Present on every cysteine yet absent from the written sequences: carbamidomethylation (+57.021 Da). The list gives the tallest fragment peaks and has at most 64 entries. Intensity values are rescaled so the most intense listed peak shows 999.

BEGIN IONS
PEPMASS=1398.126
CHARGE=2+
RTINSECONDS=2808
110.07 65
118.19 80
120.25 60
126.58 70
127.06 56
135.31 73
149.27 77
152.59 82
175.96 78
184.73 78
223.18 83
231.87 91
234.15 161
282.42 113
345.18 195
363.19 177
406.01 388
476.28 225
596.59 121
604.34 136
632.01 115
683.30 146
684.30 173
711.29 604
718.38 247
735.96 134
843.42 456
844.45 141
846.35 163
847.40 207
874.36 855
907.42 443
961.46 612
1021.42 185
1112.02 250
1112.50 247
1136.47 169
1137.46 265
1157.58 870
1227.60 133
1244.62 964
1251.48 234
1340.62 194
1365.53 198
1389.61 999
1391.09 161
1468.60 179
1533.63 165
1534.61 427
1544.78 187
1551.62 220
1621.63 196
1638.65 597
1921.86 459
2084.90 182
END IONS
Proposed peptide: DSGQWHYFDDNSVSPVNENQIESK
Confidence in the match: secure
Modifications: none; Chemical formula: C120H171N33O45; Monoisotopic mass: 2794.2107 Da; Matched intensity: 69%; Bond coverage: 16 of 23; Protein's organism: Homo sapiens; Observed mass: 2794.237 Da; Residues whose order the peaks leave open: S2-H6, S12-V13, P15-V16, S23-K24
Fragment matches: imm. H = 110.07, y2 = 234.15, y3-H2O = 345.18, y3 = 363.19, y4 = 476.28, y5 = 604.34, b6 = 711.29, y6 = 718.38, a7 = 846.35, y7 = 847.40, b7 = 874.36, y8 = 961.46, b8 = 1021.42, b9 = 1136.47, y10 = 1157.58, y11-NH3 = 1227.60, y11 = 1244.62, b10 = 1251.48, y23++ = 1340.62, b11 = 1365.53, p-NH3++ = 1389.61, b13-H2O = 1533.63, b13-NH3 = 1534.61, y14 = 1544.78, b13 = 1551.62, b14-NH3 = 1621.63, b14 = 1638.65, y17 = 1921.86

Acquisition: The sample material stems from Homo sapiens. Digested with trypsin. Fragmentation = HCD.